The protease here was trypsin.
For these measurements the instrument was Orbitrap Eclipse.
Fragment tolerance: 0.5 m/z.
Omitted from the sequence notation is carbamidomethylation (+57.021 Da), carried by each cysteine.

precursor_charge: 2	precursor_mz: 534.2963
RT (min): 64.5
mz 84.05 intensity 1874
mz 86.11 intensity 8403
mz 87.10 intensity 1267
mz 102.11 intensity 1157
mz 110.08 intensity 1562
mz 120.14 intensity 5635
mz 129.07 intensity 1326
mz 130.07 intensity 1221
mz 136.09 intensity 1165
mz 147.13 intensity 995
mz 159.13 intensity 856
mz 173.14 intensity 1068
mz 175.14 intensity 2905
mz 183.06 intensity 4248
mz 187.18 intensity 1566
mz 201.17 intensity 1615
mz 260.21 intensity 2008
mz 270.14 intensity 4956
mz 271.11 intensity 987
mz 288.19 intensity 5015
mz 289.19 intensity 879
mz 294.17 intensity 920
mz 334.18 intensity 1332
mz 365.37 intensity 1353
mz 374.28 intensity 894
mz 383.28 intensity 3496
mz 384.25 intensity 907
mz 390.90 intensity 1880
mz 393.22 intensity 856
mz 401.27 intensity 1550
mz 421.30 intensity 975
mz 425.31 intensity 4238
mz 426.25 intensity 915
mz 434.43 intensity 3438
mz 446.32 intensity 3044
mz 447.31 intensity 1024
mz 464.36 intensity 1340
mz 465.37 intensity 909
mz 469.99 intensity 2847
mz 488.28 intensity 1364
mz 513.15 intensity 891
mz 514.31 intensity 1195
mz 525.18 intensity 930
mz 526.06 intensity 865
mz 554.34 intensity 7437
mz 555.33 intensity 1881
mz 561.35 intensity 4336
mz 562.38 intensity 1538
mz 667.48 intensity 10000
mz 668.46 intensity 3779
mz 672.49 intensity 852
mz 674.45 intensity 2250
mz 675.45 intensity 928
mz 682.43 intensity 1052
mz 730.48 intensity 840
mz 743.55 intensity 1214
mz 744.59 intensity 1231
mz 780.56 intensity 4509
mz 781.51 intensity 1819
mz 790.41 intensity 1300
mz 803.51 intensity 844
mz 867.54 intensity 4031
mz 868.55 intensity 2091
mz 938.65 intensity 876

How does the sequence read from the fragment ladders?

Precursor: m/z 534.2963; charge: 2+; neutral mass: 1066.578 Da.

For the y series, read from the C-terminus and start from water plus a proton (19.018):
y1 175.14: +156.12 = R
y3 425.31: +250.17 = tentatively H + L/I, or S + Y, order unknown
y4 554.34: +129.03 = E
y5 667.48: +113.14 = L/I
y6 780.56: +113.08 = L/I
y7 867.54: +86.98 = S
y8 938.65: +71.11 = A
Last y -> MH+ (whole peptide): 128.94 = possibly E

b ladder, read from the N-terminal end, beginning with a proton (1.007):
b1 130.07: +129.06 = possibly E
b2 201.17: +71.10 = A
b4 401.27: +200.10 = tentatively A + E, or L/I + S, or T + V, order unknown
b5 514.31: +113.04 = L/I

These singly charged ions give only part of the sequence: [gap 129.06]ASLLE[gap 250.17]R. Any L could be I.

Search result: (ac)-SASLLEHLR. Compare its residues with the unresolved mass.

129.06 Da is (ac)-S, whose residues add up to 129.043.
250.17 Da is HL, whose residues add up to 250.143.
The peptide's calculated mass is 1066.577 Da.

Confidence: 99%
Fragment ions:
667.48: y5
86.11: imm. L/I
554.34: y4
288.19: b3 or y2
270.14: b3-H2O
780.56: y6
183.06: b2-H2O
425.31: y3
867.54: y7
668.46: y5 iso1
383.28: b4-H2O
434.43: y7(2+)
175.14: y1
469.99: y8(2+)
868.55: y7 iso1
260.21: a3
555.33: y4 iso1
390.90: y6(2+) or b7(2+)
781.51: y6 iso1
201.17: b2
110.08: imm. H
401.27: b4
130.07: b1
514.31: b5
102.11: a1
173.14: a2
426.25: y3 iso1
384.25: b4-H2O iso1
938.65: y8